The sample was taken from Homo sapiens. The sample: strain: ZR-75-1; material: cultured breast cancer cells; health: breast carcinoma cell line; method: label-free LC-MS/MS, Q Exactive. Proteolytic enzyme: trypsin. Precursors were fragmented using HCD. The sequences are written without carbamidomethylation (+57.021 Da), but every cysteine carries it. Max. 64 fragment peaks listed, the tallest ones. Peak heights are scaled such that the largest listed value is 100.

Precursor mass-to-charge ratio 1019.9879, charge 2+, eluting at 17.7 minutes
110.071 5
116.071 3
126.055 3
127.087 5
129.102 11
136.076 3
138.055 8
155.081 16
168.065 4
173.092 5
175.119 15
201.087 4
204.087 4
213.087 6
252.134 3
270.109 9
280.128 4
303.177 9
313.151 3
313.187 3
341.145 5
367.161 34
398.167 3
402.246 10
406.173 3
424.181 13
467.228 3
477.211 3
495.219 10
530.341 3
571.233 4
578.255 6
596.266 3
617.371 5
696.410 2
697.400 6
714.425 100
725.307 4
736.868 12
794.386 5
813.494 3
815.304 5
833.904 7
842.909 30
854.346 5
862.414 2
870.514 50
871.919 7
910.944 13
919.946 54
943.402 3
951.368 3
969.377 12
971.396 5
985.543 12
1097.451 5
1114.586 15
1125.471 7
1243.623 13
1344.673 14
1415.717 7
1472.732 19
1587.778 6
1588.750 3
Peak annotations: 714.43 = y6, 919.95 = y18(2+), 870.51 = y8, 367.16 = int PGPN(+0.98), 842.91 = y16(2+), 1472.73 = y14, 155.08 = int PG, 1114.59 = y10, 175.12 = y1, 1344.67 = y12, 424.18 = int PGPN(+0.98)G, 910.94 = y18-H2O(2+), 1243.62 = y11, 985.54 = y9, 736.87 = y14(2+), 495.22 = int PGPN(+0.98)GA, 402.25 = y3, 303.18 = y2, 270.11 = int GPN(+0.98), 1415.72 = y13, 833.90 = y16-H2O(2+), 213.09 = int PN(+0.98), 697.40 = y6-NH3, 794.39 = y15(2+), 341.15 = int PN(+0.98)GA, 173.09 = a2, 127.09 = int PG-CO, 617.37 = y5, 571.23 = int PN(+0.98)GATE, 280.13 = b3-H2O, 201.09 = b2, 530.34 = y4, 313.19 = int PSK, 813.49 = y7, 252.13 = int PGP, 696.41 = y6-H2O, 862.41 = y17-H2O(2+)
Proposed peptides:
1. EAPGPN(+0.98)GATEEDGVPSKVQR (secure)
Modifications: deamidation on N6
Calculated mass: 2037.9603 Da
Share of listed intensity explained: 81%
Protein's organism: Homo sapiens
Neutral mass: 2037.961 Da
Residues whose order the peaks leave open: E1-A2, P3-G4